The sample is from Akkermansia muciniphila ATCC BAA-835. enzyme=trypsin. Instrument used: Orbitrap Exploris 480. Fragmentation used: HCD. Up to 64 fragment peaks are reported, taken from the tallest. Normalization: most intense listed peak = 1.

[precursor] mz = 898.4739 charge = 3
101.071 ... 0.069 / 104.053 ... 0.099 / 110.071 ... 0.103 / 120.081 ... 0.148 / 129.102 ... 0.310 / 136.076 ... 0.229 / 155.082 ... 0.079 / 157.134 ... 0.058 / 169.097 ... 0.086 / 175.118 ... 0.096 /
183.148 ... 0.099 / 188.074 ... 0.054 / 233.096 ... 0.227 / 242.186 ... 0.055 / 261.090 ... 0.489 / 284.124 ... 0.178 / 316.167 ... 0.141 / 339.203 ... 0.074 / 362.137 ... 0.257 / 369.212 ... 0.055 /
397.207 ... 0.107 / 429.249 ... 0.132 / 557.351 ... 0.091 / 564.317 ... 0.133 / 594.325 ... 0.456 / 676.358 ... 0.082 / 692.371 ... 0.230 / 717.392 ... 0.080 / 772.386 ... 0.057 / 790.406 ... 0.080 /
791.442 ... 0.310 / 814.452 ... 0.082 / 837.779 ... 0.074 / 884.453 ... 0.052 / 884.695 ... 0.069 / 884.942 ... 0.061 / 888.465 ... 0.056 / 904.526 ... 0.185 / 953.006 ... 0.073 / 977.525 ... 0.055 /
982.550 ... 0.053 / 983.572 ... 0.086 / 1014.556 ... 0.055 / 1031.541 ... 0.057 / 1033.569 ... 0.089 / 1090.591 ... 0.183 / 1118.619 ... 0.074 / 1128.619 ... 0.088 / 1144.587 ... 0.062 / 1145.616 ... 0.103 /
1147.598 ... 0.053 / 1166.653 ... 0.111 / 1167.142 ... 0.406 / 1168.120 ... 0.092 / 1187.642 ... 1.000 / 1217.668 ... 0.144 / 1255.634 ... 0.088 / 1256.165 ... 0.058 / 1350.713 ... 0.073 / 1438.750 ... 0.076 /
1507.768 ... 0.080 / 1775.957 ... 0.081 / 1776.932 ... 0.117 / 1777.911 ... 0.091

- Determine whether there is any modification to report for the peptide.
  Nope.

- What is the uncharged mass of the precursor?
  The m/z less the proton mass (1.00728), all multiplied by 3, is 2692.400 Da.

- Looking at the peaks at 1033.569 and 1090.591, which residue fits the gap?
  The peaks are 57.022 apart, matching glycine (G) with residue mass 57.021.

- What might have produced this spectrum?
  METPAFLKPIQSYPGEIVQFIER
Confidence: 99%
Could also be: -

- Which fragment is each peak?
  imm(Q) at 101.07, imm(M) at 104.05, imm(F) at 120.08, imm(Y) at 136.08, PG internal at 155.08, PA internal at 169.10, y1+ at 175.12, a2+ at 233.10, LK internal at 242.19, b2+ at 261.09, PGE internal at 284.12, PAF internal at 316.17, PIQ internal at 339.20, b3+ at 362.14, PGEI internal at 397.21, PAFL internal at 429.25, y4+ at 564.32, y10++ at 594.33, y5+ at 692.37, y6+ at 791.44, y15++ at 888.47, y7+ at 904.53, y8+ at 1033.57, y9+ at 1090.59, b10+ at 1128.62, y20++ at 1166.65, y10+ at 1187.64, y11+ at 1350.71, y15+ at 1775.96